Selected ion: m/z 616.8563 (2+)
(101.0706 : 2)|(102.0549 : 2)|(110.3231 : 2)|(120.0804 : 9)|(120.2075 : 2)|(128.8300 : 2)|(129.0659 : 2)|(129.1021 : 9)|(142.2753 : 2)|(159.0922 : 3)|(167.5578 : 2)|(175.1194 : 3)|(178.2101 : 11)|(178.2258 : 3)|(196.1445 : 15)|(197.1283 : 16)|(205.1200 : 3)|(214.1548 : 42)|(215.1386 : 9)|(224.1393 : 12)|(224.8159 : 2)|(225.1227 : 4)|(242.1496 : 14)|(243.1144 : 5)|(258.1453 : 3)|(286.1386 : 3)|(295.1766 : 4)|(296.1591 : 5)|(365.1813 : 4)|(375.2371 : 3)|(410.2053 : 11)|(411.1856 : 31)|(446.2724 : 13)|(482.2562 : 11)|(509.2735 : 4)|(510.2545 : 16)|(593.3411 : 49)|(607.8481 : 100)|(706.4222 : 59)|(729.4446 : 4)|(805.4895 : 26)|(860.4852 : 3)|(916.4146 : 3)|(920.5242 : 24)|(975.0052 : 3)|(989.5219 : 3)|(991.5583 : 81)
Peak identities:
- 101.0706: a1
- 120.0804: immonium F
- 175.1194: y1
- 214.1548: a2
- 224.1393: b2-H2O
- 225.1227: b2-NH3
- 242.1496: b2
- 286.1386: int. ADV
- 295.1766: b3-H2O
- 296.1591: b3-NH3
- 375.2371: y3
- 410.2053: b4-H2O
- 411.1856: b4-NH3
- 446.2724: y4
- 509.2735: b5-H2O
- 510.2545: b5-NH3
- 593.3411: y5
- 607.8481: precursor-H2O++
- 706.4222: y6
- 805.4895: y7
- 920.5242: y8
- 991.5583: y9
Peptide matches:
1. QIADVIFATVR | firm, 99%
Modified residues: none; Backbone bonds with an ion: 8 of 10; Measured neutral mass: 1231.698 Da; Order not fixed by the main ion series: Q1-I2, T9-V10

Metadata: Experimental condition: run type: standard; material: synthetic tryptic peptide pool. Fragmentation was carried out by HCD, with Orbitrap Fusion ETD as the instrument. Source: synthetic peptides.